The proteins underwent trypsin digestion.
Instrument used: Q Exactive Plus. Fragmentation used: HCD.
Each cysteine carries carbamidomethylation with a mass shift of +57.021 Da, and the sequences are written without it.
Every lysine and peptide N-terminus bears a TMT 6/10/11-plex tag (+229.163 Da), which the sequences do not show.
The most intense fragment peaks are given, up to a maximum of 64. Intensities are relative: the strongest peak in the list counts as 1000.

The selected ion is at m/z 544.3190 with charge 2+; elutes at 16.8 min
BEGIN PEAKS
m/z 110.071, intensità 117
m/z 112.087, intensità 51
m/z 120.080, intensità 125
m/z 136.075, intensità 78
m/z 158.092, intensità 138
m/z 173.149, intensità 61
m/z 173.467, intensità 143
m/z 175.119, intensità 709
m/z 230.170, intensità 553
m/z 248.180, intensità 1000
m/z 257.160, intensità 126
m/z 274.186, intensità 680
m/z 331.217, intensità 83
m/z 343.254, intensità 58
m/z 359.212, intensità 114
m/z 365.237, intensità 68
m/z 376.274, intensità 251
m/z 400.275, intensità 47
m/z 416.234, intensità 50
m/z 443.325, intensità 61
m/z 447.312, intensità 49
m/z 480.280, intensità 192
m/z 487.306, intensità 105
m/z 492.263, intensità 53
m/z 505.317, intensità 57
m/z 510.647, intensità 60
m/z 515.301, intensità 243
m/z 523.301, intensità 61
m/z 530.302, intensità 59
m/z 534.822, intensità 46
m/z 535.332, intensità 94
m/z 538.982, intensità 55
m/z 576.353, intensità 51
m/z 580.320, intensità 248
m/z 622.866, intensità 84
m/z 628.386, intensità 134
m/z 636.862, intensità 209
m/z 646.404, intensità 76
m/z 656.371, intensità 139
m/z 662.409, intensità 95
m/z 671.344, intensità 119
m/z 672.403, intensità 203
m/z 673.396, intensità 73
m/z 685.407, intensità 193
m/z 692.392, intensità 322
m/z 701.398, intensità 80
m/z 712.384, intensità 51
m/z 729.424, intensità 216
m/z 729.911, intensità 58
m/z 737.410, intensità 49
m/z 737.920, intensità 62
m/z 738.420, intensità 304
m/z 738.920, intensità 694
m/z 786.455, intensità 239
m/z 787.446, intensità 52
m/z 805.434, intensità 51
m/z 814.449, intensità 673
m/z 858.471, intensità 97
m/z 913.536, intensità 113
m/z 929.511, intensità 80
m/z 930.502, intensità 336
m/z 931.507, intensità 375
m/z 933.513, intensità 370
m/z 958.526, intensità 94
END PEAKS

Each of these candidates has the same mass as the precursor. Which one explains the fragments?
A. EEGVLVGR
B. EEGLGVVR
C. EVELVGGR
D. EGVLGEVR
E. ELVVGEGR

The answer is D, EGVLGEVR.

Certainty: secure
Peak assignments: 175.119 is y1 | 274.186 is y2 | 814.449 is b6 | 230.170 is whole tag | 515.301 is b3 | 786.455 is a6 | 729.424 is y7 | 672.403 is y6 | 685.407 is b5 | 158.092 is y1-17 | 628.386 is b4 | 257.160 is y2-17 | 359.212 is b1 | 487.306 is a3 | 331.217 is a1 | 112.087 is immonium R-17 | 416.234 is b2